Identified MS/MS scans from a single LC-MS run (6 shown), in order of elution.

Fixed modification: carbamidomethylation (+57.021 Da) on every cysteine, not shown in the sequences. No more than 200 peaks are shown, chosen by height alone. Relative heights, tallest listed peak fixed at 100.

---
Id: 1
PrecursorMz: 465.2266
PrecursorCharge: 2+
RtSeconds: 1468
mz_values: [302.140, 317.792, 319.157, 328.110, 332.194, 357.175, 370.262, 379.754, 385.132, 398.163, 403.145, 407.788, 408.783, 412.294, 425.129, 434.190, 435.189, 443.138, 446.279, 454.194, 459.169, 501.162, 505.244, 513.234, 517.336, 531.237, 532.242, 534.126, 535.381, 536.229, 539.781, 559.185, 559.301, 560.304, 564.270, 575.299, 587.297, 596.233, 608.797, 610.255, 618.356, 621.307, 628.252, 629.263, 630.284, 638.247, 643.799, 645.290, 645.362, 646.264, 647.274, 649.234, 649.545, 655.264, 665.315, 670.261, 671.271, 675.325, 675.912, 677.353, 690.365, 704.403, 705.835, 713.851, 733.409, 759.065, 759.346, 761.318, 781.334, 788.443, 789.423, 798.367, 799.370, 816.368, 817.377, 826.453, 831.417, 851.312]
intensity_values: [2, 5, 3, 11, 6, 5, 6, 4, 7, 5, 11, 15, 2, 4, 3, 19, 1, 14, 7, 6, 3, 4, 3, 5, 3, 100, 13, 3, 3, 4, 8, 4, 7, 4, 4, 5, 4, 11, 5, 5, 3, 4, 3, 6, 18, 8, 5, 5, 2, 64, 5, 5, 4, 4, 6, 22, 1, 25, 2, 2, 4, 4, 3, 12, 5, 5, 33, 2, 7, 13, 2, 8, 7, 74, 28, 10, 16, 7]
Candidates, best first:
  LGIDPDDGK - high, 99%
Backbone bonds with an ion: 6 of 8 | Measured neutral mass: 928.439 Da | Stretches of unproven order: D7-K9
Identified fragments:
319.157 y3
328.110 DPD internal
385.132 PDDG internal
434.190 y4
435.189 y4 isotope
443.138 DPDD internal
531.237 y5
532.242 y5 isotope
628.252 y6-H2O
646.264 y6
759.346 y7
816.368 y8
817.377 y8 isotope

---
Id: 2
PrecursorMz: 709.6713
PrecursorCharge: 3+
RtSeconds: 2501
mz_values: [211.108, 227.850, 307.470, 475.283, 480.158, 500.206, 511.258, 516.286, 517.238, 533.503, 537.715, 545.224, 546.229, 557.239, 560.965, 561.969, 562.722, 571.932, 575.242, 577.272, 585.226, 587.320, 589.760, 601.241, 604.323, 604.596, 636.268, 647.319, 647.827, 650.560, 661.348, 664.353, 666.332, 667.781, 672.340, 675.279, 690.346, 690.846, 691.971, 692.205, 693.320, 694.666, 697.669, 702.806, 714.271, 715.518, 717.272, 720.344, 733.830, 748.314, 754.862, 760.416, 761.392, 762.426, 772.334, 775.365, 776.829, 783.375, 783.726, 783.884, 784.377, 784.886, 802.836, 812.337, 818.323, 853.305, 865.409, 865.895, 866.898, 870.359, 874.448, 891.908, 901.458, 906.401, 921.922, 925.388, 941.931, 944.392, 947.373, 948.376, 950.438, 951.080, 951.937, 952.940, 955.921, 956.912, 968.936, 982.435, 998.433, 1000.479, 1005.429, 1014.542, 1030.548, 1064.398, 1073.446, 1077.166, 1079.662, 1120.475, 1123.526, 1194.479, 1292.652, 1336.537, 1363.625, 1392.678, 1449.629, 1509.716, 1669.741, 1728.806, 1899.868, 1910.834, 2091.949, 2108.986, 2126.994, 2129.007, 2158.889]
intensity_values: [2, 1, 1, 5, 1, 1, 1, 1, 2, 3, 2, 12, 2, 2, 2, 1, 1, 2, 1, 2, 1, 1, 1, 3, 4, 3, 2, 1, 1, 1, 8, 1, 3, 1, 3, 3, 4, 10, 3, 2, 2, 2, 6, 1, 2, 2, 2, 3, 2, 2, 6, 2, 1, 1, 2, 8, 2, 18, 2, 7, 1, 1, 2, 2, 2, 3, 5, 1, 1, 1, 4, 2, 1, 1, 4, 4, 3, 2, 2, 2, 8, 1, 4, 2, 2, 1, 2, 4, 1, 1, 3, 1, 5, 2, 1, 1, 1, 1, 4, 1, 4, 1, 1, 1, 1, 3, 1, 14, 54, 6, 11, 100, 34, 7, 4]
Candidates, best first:
  QVGNYGESFDRNVGEGSALK - high, 99%
Backbone bonds with an ion: 14 of 19 | Measured neutral mass: 2125.992 Da | Stretches of unproven order: Q1-V2, G16-K20
Identified fragments:
211.108 b2-NH3
475.283 y5
545.224 b5-NH3
546.229 b5-NH3 isotope
604.323 y6
661.348 y7
675.279 b12-H2O++
690.346 y13++
733.830 b13++
748.314 b7
754.862 y14++
760.416 y8
783.375 y15++
818.323 b8-NH3
874.448 y9
921.922 y17++
925.388 b18-H2O++
941.931 y18-NH3++
950.438 y18++
982.435 b9
1030.548 y10
1292.652 y12
1449.629 b13-NH3
1728.806 y16
1899.868 y18
2126.994 prec

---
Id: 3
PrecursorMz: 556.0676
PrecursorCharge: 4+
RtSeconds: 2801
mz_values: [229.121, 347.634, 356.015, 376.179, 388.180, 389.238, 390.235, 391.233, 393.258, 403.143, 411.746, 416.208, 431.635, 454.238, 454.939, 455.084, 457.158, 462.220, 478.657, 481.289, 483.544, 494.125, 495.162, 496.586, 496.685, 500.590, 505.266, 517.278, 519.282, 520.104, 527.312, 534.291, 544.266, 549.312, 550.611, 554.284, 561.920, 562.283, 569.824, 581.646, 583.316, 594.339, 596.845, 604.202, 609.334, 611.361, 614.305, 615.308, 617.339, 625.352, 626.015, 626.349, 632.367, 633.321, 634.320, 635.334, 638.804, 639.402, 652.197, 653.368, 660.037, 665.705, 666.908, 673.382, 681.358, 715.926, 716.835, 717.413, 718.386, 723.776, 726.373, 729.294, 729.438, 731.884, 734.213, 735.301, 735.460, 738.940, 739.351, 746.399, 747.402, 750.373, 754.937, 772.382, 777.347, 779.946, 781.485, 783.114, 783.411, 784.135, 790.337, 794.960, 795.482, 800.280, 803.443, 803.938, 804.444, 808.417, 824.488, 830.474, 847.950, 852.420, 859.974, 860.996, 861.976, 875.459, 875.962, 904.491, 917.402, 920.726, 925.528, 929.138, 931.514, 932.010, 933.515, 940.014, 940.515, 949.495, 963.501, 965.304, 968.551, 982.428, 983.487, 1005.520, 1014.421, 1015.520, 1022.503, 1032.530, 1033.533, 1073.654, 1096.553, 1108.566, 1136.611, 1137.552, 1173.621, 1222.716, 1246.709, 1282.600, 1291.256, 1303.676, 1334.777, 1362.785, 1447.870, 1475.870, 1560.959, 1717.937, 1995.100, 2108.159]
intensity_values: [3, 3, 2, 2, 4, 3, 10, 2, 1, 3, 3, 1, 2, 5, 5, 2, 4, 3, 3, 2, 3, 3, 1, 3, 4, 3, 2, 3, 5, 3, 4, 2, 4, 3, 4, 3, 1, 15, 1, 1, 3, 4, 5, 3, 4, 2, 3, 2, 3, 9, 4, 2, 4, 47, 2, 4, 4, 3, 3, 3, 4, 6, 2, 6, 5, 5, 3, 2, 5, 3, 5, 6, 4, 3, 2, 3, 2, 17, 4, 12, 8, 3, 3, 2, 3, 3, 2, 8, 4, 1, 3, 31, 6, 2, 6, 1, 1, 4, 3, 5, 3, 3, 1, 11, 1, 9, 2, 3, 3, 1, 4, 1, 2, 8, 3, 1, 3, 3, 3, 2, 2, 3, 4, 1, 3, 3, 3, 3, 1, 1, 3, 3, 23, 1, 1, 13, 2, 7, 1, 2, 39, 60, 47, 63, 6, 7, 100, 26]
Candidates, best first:
  LIVAVGRRPQTNGLLAGDSGVK - fairly high, 90%
Backbone bonds with an ion: 8 of 21 | Measured neutral mass: 2220.241 Da | Stretches of unproven order: V3-G13, S19-K22
Identified fragments:
390.235 y4
454.939 b13+++
505.266 y5
544.266 y6-H2O
562.283 y6
611.361 b18+++
633.321 y7
634.320 y7 isotope
665.705 y20+++
673.382 b13-NH3++
729.438 b14-H2O++
746.399 y8
747.402 y8 isotope
904.491 y18-NH3++
940.014 y19-NH3++
1073.654 b10-NH3
1362.785 b13
1447.870 a14
1475.870 b14
1995.100 y20
2108.159 y21

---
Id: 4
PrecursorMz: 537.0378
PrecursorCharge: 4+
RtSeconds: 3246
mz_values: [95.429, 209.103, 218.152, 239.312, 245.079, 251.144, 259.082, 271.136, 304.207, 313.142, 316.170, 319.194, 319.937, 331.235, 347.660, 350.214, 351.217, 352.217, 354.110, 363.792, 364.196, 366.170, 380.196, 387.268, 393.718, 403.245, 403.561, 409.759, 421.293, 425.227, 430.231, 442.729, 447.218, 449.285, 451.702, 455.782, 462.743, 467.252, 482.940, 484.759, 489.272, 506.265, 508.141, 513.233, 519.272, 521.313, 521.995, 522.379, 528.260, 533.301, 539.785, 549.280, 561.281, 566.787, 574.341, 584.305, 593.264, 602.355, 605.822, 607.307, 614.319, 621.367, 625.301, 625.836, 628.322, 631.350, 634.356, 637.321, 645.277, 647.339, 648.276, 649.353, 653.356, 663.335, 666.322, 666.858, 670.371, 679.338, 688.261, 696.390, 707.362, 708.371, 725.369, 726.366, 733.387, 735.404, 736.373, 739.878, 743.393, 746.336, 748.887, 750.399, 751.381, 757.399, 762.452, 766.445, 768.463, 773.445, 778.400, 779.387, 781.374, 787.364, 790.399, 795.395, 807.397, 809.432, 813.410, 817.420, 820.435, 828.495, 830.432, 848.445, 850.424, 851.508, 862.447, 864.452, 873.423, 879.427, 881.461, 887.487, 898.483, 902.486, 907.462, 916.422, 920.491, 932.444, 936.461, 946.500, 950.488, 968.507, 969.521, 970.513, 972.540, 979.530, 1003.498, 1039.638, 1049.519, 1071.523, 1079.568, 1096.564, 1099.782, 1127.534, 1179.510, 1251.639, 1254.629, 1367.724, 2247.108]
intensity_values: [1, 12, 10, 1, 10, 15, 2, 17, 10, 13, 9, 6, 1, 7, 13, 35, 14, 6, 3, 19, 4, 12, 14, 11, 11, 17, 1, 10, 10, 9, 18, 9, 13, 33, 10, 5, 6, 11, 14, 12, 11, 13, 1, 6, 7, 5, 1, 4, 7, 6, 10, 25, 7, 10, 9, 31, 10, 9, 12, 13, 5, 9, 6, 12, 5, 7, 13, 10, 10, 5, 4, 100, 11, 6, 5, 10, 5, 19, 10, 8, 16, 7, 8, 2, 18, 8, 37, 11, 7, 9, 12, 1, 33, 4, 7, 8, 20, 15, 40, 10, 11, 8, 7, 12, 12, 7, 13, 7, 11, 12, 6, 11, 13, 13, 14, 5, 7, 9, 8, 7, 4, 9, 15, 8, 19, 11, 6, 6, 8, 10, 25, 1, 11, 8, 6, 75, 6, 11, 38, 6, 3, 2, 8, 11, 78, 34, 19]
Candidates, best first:
  LHVVAEELSAQAHQIAETAK - high, 99%
Backbone bonds with an ion: 14 of 19 | Measured neutral mass: 2144.122 Da | Stretches of unproven order: L1-H2, A12-Q14, A16-E17, A19-K20
Identified fragments:
218.152 y2
251.144 b2
271.136 AQA internal
319.194 y3
350.214 b3
351.217 b3 isotope
352.217 b3 2nd isotope
430.231 y4-H2O
449.285 b4
484.759 y9++
519.272 y5
539.785 y10-H2O++
584.305 y11++
621.367 a6
631.350 b6-H2O
649.353 b6
739.878 y14-H2O++
743.393 y7-NH3
748.887 y14++
757.399 b14++
778.400 b7
813.410 y15++
950.488 y9-H2O
968.507 y9
1079.568 y10-NH3
1096.564 y10
1254.629 y12
1367.724 y13

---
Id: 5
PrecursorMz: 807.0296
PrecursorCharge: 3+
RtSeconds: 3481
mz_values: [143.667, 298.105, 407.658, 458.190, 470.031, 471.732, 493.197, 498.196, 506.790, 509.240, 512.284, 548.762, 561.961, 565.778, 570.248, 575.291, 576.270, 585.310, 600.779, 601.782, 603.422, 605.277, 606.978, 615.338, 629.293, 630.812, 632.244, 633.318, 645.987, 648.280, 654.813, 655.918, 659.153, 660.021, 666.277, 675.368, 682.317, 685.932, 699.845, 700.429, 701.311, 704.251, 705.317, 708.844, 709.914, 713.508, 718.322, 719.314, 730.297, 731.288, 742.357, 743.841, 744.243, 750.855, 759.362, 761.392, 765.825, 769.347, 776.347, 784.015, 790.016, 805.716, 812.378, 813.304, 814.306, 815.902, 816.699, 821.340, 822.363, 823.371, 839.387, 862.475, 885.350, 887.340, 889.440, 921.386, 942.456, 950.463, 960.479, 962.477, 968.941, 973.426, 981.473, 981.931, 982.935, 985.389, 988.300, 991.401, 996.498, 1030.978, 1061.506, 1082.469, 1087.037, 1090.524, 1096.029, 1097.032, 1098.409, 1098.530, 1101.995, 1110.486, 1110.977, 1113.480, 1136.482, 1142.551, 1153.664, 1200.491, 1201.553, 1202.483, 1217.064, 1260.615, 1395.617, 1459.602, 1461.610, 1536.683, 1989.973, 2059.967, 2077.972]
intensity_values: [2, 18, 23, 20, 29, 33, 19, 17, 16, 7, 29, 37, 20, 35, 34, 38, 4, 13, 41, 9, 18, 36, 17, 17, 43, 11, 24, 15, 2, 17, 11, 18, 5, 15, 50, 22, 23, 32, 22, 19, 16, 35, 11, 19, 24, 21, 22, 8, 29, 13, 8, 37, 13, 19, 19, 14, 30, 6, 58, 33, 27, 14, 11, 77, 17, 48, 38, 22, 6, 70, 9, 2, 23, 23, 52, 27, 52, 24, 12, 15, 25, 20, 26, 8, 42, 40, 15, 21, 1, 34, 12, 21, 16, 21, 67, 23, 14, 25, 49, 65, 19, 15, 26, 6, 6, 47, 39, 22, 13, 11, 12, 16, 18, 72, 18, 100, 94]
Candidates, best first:
  AQGEAFTALATSASQTAM[+15.9949]DEM[+15.9949]QK - high, 99%
Backbone bonds with an ion: 11 of 22 | Measured neutral mass: 2418.067 Da | Stretches of unproven order: A1-Q2, G3-A5, F6-T7, S12-A13, S14-Q15, T16-A17, D19-K23
Identified fragments:
493.197 y8++
666.277 y5
705.317 b7
730.297 y13++
765.825 y14++
776.347 b8
813.304 y6
814.306 y6 isotope
822.363 y15++
889.440 b9
921.386 y8-CH4SO
942.456 b10-H2O
960.479 b10
973.426 y18-NH3++
981.931 y18++
985.389 y8
1061.506 b11
1101.995 y21-NH3++
1110.486 y21++
1136.482 y10-CH4SO
1200.491 y10
1201.553 b13-H2O
1459.602 y13

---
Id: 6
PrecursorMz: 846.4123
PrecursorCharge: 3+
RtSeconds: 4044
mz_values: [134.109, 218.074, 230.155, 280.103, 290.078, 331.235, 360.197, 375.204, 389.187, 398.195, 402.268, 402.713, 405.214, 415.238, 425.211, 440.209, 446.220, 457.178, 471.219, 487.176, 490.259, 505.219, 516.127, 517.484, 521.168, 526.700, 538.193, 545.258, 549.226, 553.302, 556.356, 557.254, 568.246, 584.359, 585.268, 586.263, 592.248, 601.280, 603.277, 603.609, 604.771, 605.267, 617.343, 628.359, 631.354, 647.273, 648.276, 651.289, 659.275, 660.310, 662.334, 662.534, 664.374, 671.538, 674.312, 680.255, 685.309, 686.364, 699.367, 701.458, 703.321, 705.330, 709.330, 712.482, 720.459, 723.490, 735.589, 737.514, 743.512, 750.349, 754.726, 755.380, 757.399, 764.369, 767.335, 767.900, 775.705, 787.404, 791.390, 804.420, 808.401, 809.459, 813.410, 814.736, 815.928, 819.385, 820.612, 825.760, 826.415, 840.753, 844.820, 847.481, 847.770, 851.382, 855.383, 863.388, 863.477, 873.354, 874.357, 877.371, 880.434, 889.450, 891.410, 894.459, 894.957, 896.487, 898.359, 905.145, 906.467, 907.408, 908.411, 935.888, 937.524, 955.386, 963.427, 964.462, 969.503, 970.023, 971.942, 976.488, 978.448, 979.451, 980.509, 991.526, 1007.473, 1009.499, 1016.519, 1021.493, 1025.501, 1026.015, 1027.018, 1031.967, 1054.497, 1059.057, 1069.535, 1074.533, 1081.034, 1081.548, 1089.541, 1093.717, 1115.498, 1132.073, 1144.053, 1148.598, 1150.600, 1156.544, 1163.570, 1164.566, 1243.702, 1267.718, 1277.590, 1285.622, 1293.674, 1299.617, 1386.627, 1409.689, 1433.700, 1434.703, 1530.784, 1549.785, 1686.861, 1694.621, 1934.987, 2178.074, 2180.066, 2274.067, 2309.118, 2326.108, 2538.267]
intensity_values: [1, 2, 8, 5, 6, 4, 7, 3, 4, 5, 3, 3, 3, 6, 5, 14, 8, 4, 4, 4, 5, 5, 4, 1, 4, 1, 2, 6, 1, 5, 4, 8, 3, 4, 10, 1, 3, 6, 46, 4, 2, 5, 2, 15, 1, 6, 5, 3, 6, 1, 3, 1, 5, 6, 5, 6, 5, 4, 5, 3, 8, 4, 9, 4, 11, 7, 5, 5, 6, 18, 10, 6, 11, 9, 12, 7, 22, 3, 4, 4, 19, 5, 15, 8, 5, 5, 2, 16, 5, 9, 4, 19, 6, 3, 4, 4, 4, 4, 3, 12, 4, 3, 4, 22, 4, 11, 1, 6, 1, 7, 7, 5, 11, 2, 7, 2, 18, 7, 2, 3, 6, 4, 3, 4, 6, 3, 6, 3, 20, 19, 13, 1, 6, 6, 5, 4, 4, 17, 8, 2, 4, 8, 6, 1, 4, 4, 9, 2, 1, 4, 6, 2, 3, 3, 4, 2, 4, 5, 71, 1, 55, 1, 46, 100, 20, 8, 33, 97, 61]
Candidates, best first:
  VLM[+15.9949]QDFTGVPGAVDLASM[+15.9949]RDAIAK - fairly high, 90%
Backbone bonds with an ion: 9 of 23 | Measured neutral mass: 2536.215 Da | Stretches of unproven order: V1-L2, G8-V9, P10-D20, I22-K24
Identified fragments:
331.235 y3
360.197 b3
402.268 y4
440.209 PGAVD internal
471.219 b4-NH3
538.193 M[+15.9949]QDF internal
585.268 b5-H2O
603.277 b5
750.349 b6
757.399 y15-NH3++
775.705 y22+++
840.753 prec-NH3+++
851.382 b7
889.450 y8-H2O
894.459 y18++
894.957 y18++ isotope
1007.473 b9
1016.519 y20-H2O++
1025.501 y20++
1074.533 y10-NH3
1081.034 y21-NH3++
1089.541 y21++
1530.784 y15
1686.861 y17
1934.987 y19
2178.074 y21

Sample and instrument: Cleaved with trypsin. The measurements were made on timsTOF Pro.